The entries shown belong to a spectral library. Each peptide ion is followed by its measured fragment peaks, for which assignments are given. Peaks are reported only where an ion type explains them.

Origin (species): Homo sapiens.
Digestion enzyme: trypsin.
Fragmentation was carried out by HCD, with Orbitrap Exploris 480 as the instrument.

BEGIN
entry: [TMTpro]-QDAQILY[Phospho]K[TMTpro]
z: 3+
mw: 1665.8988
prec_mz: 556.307
      m/z  I(rel) % assignment
   101.07        26     Imm-Q
   136.08         8     Imm-Y
   199.18         9 internal-IL-CO
   216.04        20 Imm-Y(ph)
   227.18         3 internal-IL
   305.21        16 whole tag
   329.13         7 internal-LY[Phospho]-CO
   357.12         7 internal-LY[Phospho]
   404.22        41      y3²⁺
   433.27        17        b1
   451.32        53        y1
   548.30        75        b2
   619.34        46        b3
   694.35        66        y2
   719.40        13        a4
   747.39       100        b4
   807.43        39        y3
   843.45         4    b5-NH3
   860.48        18        b5
   920.52         7        y4
END
ID confidence: firm